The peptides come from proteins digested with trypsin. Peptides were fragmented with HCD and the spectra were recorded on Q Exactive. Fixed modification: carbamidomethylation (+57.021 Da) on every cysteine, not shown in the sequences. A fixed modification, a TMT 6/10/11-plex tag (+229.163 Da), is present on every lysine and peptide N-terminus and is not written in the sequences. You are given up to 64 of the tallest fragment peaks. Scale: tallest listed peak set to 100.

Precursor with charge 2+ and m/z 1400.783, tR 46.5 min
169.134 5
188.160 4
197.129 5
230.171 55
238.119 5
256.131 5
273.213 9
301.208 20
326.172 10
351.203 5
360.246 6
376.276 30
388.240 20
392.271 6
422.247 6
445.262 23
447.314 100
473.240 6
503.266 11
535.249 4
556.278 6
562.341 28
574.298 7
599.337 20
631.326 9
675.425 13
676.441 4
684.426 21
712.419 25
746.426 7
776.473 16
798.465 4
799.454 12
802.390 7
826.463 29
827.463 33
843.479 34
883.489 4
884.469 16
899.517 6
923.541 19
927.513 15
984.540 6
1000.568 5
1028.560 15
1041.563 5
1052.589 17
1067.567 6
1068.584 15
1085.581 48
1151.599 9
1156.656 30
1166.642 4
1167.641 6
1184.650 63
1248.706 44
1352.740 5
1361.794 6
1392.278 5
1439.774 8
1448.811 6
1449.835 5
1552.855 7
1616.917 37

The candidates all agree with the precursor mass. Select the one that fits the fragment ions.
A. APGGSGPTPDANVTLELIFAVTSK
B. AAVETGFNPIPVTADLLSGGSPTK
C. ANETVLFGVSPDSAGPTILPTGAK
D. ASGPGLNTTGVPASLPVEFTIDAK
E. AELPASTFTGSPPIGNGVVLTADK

It is D, ASGPGLNTTGVPASLPVEFTIDAK. Matched b and y ions stand at 3 for A, 2 for B, 3 for C, 24 for D and 7 for E.

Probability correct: 0.99
Fragment ions:
| m/z | ion |
|---|---|
| 447.31 | y2 |
| 1184.65 | b11 |
| 230.17 | intact tag |
| 1085.58 | b10 |
| 1248.71 | y9 |
| 1616.92 | y13 |
| 376.28 | y1 |
| 1156.66 | a11 |
| 826.46 | b7 |
| 562.34 | y3 |
| 712.42 | b6 |
| 445.26 | b3 |
| 684.43 | a6 |
| 388.24 | b2 |
| 301.21 | b1 |
| 599.34 | b5 |
| 923.54 | y6 |
| 1052.59 | y7 |
| 776.47 | y5 |
| 1028.56 | b9 |
| 927.51 | b8 |
| 675.43 | y4 |
| 326.17 | internal PVE |
| 273.21 | a1 |
| 1439.77 | b14 |
| 1552.86 | b15 |
| 1067.57 | b10-H2O |
| 360.25 | a2 |
| 1448.81 | y11 |
| 899.52 | a8 |
| 473.24 | internal PVEF |
| 1361.79 | y10 |
| 1392.28 | p-NH3++ |
| 1000.57 | a9 |
| 197.13 | internal VP |
| 238.12 | internal PAS-H2O |
| 1352.74 | b13 |
| 169.13 | internal VP-CO |
| 256.13 | internal PAS |
| 798.47 | a7 |
| 1166.64 | b11-H2O |